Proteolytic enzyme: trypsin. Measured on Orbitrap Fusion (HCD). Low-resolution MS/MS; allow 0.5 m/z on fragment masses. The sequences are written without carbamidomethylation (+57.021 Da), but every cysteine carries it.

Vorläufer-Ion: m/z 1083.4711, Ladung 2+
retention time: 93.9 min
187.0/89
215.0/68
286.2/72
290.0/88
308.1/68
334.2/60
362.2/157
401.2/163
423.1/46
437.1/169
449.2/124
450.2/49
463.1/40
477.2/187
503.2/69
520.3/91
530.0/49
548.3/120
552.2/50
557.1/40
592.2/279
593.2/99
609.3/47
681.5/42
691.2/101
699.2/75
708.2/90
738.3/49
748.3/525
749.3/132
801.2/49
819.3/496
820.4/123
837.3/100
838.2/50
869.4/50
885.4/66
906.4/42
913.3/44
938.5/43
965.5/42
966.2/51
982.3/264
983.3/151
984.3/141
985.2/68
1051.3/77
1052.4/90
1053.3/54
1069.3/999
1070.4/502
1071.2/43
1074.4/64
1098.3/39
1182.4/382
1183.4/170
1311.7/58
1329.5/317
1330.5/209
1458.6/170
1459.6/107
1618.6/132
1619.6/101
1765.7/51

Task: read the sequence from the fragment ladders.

Precursor m/z = 1083.4711, charge = 2+, neutral mass = 2164.928 Da.

Here is the y series, read from the C-terminus and starting from water plus a proton (19.018):
y 362.2: +343.2 = a gap of unknown composition
y 477.2: +115.0 = D
y 592.2: +115.0 = D
y 691.2: +99.0 = V
y 748.3: +57.1 = G
y 819.3: +71.0 = A
y 982.3: +163.0 = Y
y 1069.3: +87.0 = S
y 1182.4: +113.1 = L/I
y 1329.5: +147.1 = F
y 1458.6: +129.1 = E
y 1618.6: +160.0 = C(+57.02)
y 1765.7: +147.1 = F
Mass difference, last y ion to MH+: 400.2 = a gap of unknown composition

b ions, from the N-terminus, starting at a proton (1.007):
b 187.0: +186.0 = possibly W, or A + D, or E + G, or S + V (order not shown)
b 286.2: +99.2 = V
b 401.2: +115.0 = D
b 548.3: +147.1 = F
b 708.2: +159.9 = C(+57.02)
b 837.3: +129.1 = E
b 984.3: +147.0 = F

So far the sequence reads <186.0>VDFCEFLSYAGVDD<343.2>, with masses in place of the unread parts. Each L may be isoleucine.

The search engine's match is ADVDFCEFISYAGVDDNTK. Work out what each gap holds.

186.0: AD, 186.064 by calculation
343.2: NTK, 343.186 by calculation
Calculated mass 2164.926 Da; observed 2164.928 Da.

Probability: 0.99
Ion assignments: 187.0: b2, 286.2: b3, 362.2: y3, 401.2: b4, 477.2: y4, 520.3: a5, 530.0: b5-H2O, 548.3: b5, 592.2: y5, 593.2: y5 isotope, 691.2: y6, 708.2: b6, 748.3: y7, 749.3: y7 isotope, 819.3: y8, 820.4: y8 isotope, 837.3: b7, 838.2: b7 isotope, 965.5: y9-NH3, 966.2: b8-H2O, 982.3: y9, 983.3: y9 isotope, 984.3: b8, 985.2: b8 isotope, 1051.3: y10-H2O, 1052.4: y10-NH3, 1053.3: y10-NH3 isotope, 1069.3: y10, 1070.4: y10 isotope, 1074.4: parent-H2O++, 1182.4: y11, 1183.4: y11 isotope, 1311.7: y12-H2O, 1329.5: y12, 1330.5: y12 isotope, 1458.6: y13, 1459.6: y13 isotope, 1618.6: y14, 1619.6: y14 isotope, 1765.7: y15